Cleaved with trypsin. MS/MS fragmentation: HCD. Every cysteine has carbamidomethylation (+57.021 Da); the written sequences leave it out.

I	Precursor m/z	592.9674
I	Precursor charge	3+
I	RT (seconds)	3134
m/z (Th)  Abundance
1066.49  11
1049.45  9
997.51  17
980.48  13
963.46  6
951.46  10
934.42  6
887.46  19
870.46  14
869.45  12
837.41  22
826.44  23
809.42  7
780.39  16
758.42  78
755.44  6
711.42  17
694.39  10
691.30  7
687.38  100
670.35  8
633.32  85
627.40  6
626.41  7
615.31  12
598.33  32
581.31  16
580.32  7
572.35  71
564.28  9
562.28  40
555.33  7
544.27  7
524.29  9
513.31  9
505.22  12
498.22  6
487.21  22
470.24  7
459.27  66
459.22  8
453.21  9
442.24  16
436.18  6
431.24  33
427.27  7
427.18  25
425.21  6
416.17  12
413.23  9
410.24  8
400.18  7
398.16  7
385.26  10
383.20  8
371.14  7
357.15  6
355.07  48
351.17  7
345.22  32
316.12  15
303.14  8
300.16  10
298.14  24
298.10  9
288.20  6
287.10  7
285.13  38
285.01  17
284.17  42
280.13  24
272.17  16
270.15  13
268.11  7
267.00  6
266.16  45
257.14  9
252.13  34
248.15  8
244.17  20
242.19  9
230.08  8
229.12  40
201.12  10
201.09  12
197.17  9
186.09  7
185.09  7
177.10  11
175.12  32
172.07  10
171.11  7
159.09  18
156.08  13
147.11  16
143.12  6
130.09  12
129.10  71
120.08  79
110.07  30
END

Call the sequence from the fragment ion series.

Precursor record: m/z 592.9674 | charge 3+ | neutral mass 1775.880 Da.

Start at 19.018 (water plus a proton) and follow the y series from the C-terminus:
y1 147.11: +128.09 = K
y2 284.17: +137.06 = H
y3 431.24: +147.07 = F
y4 562.28: +131.04 = M
y5 633.32: +71.04 = A
y6 780.39: +147.07 = F
y7 837.41: +57.02 = G
y8 951.46: +114.05 = N
y9 1066.49: +115.03 = D
Gap from the last y ion to MH+: 710.40 = residues not identified by this step

b-ion ladder, read starting at the N-terminus, from a single proton (1.007):
b2 242.19: +241.18 = a gap (could be K + L/I, in either order)
b4 427.27: +185.08 = a gap (could be A + N, or G + Q, in either order)
b6 598.33: +171.06 = a gap (could be G + N, in either order)
b7 711.42: +113.09 = L/I
b8 826.44: +115.02 = D
b10 997.51: +171.07 = a gap (could be G + N, in either order)

These steps get as far as {241.18}{185.08}{171.06}LDNGFAMFHK, leaving the gaps open. L = Leu or Ile.

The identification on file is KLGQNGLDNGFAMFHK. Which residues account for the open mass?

- KL: calculated 241.179, observed 241.18
- GQ: calculated 185.080, observed 185.08
- NG: calculated 171.064, observed 171.06
The whole peptide comes to 1775.878 Da, against 1775.880 measured.

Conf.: 0.99
Labelled peaks:
y5 633.32
imm F 120.08
y1-H2O 129.10
y2-H2O 266.16
y2 284.17
y4 562.28
y3 431.24
b6 598.33
imm H 110.07
b8 826.44
y7 837.41
int AMFH 487.21
b7 711.42
b10 997.51
b6-NH3 581.31
y6 780.39
y1 147.11
b10-NH3 980.48
y1-NH3 130.09
int MFH 416.17
y9 1066.49
y8 951.46
b7-NH3 694.39
b11-NH3^2 564.28
b2 242.19
y3-H2O 413.23
b5-NH3 524.29
y9-NH3 1049.45
b4-NH3 410.24
b6-H2O 580.32
int NGLD 400.18
b4 427.27
b8-NH3 809.42
y4-H2O 544.27
y8-NH3 934.42
int GQNG 357.15